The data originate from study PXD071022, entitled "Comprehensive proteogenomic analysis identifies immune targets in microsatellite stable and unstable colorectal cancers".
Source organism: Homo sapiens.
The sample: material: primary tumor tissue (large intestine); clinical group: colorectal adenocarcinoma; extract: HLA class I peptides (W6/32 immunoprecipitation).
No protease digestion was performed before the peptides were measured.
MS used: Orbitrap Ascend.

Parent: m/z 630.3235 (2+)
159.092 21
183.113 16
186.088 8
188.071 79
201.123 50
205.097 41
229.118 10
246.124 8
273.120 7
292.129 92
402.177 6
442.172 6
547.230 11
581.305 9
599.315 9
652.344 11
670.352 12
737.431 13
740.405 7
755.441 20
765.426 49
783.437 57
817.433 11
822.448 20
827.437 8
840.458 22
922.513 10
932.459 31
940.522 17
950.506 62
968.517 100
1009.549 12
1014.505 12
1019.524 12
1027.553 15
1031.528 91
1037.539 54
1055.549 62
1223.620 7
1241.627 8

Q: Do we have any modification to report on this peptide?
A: No reportable modification.

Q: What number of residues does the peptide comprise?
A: 11 residues long.

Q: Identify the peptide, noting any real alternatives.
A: EVVDRALGQSW
Estimated probability: 0.99

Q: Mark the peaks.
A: 205.097 y1 +W; 292.129 y2 +S; 817.433 y7; 932.459 y8 +D; 1031.528 y9 +V; 229.118 b2 +EV; 599.315 b5 +VDR; 670.352 b6 +A; 783.437 b7 +L; 840.458 b8 +G; 968.517 b9 +Q; 1055.549 b10 +S; 402.177 y3-18; 1014.505 y9-17; 581.305 b5-18; 652.344 b6-18; 765.426 b7-18; 822.448 b8-18; 950.506 b9-18; 1037.539 b10-18; 201.123 a2; 755.441 a7; 940.522 a9; 1027.553 a10; 186.088 int GQ; 273.120 int GQS; 159.092 Imm-W

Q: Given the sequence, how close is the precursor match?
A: Referenced to the computed m/z of 630.3226, the error is +1.5 ppm.

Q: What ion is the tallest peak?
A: m/z 968.517 is due to b9, that is, the first 9 residues (EVVDRALGQ), charge 1+.